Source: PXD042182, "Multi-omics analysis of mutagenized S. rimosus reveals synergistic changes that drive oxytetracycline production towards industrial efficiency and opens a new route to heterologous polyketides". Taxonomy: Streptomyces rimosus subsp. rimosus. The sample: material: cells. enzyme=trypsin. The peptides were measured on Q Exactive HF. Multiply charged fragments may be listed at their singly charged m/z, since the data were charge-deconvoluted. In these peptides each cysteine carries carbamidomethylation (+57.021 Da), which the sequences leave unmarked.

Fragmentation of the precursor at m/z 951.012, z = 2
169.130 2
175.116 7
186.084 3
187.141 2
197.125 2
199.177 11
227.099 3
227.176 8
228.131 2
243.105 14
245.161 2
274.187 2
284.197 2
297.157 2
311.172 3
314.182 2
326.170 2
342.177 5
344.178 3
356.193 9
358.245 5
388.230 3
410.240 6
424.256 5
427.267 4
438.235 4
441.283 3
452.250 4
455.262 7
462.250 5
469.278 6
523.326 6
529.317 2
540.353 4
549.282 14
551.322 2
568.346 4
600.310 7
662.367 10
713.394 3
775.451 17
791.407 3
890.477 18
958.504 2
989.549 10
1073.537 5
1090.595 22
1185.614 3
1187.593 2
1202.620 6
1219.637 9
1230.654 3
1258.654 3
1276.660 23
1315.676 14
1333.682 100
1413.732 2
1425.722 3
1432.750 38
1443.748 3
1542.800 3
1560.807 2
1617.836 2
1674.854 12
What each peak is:
1333.682 y13
1432.750 y14
1276.660 y12
1090.595 y10
890.477 y8
775.451 y7
1315.676 y13-H2O
549.282 y5
1674.854 y17
662.367 y6
989.549 y9
356.193 LGGQ internal
1219.637 y11
227.176 b2
1202.620 y11-NH3
469.278 b5
462.250 y4
342.177 GGQV internal
452.250 b5-NH3
540.353 a6
568.346 b6
441.283 a5
1258.654 y12-H2O
1542.800 y15-H2O
1560.807 y15
1617.836 y16
274.187 y2
551.322 b6-NH3
284.197 b3
Sequences that fit: {"LLGGQVGGETVDLLSGMVR": "99%"}
Modified residues: none; Calculated monoisotopic mass: 1900.0088 Da; Matched intensity: 72%; Backbone bonds with an ion: 15 of 18; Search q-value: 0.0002; Source protein: ATP synthase subunit delta (atpH, A0ABY3YYH3); Protein positions: 68-86; Order taken from the database: G16-M17, V18-R19